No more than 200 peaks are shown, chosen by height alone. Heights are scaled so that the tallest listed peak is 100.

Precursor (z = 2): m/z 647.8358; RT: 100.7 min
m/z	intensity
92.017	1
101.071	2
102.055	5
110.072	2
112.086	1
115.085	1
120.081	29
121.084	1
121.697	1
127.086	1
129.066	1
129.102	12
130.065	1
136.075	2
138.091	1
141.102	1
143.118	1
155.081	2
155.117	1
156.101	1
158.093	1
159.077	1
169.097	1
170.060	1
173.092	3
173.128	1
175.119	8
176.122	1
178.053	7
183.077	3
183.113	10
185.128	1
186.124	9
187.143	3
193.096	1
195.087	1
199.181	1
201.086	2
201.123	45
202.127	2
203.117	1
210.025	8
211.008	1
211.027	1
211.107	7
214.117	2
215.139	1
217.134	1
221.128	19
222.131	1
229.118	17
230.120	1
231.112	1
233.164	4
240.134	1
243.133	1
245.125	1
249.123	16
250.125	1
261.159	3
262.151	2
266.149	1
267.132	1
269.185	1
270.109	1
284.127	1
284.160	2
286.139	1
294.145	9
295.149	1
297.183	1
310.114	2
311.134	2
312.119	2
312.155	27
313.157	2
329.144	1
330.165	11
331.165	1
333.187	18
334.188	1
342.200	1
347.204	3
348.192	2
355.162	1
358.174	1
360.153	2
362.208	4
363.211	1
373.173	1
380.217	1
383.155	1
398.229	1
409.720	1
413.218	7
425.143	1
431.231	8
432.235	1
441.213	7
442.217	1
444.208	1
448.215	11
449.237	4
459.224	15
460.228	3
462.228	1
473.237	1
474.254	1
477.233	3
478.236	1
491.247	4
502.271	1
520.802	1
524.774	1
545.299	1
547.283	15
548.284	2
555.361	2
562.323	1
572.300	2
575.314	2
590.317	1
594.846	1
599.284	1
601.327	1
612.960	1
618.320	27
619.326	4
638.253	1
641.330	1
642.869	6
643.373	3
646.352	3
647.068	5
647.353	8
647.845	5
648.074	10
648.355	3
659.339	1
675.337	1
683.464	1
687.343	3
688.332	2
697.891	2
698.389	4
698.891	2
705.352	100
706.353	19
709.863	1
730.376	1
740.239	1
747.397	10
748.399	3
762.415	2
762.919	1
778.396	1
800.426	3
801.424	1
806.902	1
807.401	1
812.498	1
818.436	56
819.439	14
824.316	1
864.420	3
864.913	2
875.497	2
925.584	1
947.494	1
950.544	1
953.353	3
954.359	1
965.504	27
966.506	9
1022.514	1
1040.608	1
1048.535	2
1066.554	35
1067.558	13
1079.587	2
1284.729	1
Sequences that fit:
#1 EVTFLSAVDASR (99%)
Calculated mass: 1293.6565 Da
Intensity explained: 71%
Bond coverage: 10 of 11
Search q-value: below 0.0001
Source protein: protein-tyrosine-phosphatase (GUL26_20195, A0A6B1YD66)
Location: 9-20
Identified fragments:
102.055	a1
112.086	immonium R-17
120.081	immonium F
121.084	immonium F isotope
158.093	y1-17
159.077	int SA
175.119	y1
176.122	y1 isotope
201.123	a2
202.127	a2 isotope
211.107	b2-18
221.128	int TF-28
222.131	int TF-28 isotope
229.118	b2
230.120	b2 isotope
231.112	int TF-18
233.164	int FL-28
245.125	y2-17
249.123	int TF
250.125	int TF isotope
261.159	int FL
262.151	y2
286.139	int AVD
312.155	b3-18
313.157	b3-18 isotope
330.165	b3
331.165	b3 isotope
333.187	y3
334.188	y3 isotope
348.192	int VTF
362.208	int TFL
363.211	int TFL isotope
373.173	int SAVD
409.720	y8(2+)
448.215	y4
449.237	a4
459.224	b4-18
460.228	b4-18 isotope
474.254	y9-18(2+)
477.233	b4
478.236	b4 isotope
524.774	y10-18(2+)
547.283	y5
548.284	y5 isotope
562.323	a5
590.317	b5
618.320	y6
619.326	y6 isotope
659.339	b6-18
687.343	y7-18
688.332	y7-17
705.352	y7
706.353	y7 isotope
730.376	b7-18
800.426	y8-18
801.424	y8-18 isotope
818.436	y8
819.439	y8 isotope
947.494	y9-18
965.504	y9
966.506	y9 isotope
1048.535	y10-18
1066.554	y10
1067.558	y10 isotope
Probably mixed in: EAEAQQPFDLEKGPLLR (3+), giving b2 201.086, y5 555.361, y7 812.498, y8 925.584, y9 1040.608, y11 1284.729

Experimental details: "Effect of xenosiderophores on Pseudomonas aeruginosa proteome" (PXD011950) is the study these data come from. Sample: Pseudomonas aeruginosa PAO1. Sample conditions: strain: PAO1; material: cell lysate; medium: iron-starvation medium. Enzyme used for proteolysis: trypsin. Measured on Q Exactive.